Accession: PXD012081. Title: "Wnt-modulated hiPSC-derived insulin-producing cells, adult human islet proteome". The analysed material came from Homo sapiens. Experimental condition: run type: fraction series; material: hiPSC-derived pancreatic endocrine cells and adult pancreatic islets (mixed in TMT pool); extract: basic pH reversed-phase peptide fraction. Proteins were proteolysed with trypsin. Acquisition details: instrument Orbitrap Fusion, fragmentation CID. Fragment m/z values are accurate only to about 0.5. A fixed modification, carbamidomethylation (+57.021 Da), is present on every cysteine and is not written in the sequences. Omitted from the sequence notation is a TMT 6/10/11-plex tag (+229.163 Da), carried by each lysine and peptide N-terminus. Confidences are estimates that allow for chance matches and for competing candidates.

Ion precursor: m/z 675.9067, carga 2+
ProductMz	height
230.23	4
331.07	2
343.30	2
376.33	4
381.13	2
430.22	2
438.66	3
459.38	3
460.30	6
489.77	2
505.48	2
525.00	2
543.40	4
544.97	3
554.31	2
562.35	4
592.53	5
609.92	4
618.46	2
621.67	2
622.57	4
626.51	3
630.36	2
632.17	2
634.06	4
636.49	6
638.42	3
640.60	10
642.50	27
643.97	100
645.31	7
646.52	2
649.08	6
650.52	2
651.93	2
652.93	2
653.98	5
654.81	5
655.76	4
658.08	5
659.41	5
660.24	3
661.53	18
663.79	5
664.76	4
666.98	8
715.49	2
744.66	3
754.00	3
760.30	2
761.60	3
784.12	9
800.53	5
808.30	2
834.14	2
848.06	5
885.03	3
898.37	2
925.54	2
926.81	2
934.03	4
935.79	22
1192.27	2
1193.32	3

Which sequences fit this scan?
EAITAIM[Oxidation]K
How sure: 90%
Other possibilities: n/a

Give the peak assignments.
[(636.49, "y3"), (543.40, "b3"), (376.33, "y1"), (626.51, "b4-H2O"), (430.22, "b2"), (618.46, "y3-H2O"), (715.49, "b5")]